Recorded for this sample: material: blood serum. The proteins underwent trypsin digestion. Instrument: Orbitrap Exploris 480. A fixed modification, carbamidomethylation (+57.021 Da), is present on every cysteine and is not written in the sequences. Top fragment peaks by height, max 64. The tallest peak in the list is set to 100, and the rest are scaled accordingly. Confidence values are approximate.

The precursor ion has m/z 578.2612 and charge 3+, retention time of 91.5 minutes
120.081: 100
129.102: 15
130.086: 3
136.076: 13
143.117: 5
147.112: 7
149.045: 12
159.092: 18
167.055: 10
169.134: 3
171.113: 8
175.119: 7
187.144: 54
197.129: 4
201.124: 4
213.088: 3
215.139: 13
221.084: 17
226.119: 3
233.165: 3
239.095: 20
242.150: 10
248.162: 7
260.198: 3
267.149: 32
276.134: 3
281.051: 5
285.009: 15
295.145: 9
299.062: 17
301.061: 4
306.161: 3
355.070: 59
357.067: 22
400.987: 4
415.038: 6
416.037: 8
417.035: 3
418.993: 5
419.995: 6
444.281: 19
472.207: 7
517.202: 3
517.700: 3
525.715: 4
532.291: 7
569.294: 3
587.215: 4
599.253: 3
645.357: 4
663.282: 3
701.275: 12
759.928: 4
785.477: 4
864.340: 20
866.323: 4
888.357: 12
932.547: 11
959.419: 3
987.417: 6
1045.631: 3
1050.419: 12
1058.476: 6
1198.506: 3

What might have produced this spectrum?
#1 FFLGAFWYNDCHR | high

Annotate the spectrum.
y1 = 175.119, y3 = 472.207, y5 = 701.275, y6 = 864.340, y7 = 1050.419, y7^2+ = 525.715, y8^2+ = 599.253, y10^2+ = 663.282, b2 = 295.145, y7-17^2+ = 517.202, a2 = 267.149, int LGA = 242.150, int GAF = 276.134, immonium F = 120.081, immonium Y = 136.076, immonium W = 159.092, y7-17^2+ 13C = 517.700
Probably co-isolated: TLETDKIFDLLPVTK [z=3] - y1 = 147.112, b2 = 215.139, y2 = 248.162, y4 = 444.281, y7 = 785.477, y8 = 932.547, y9 = 1045.631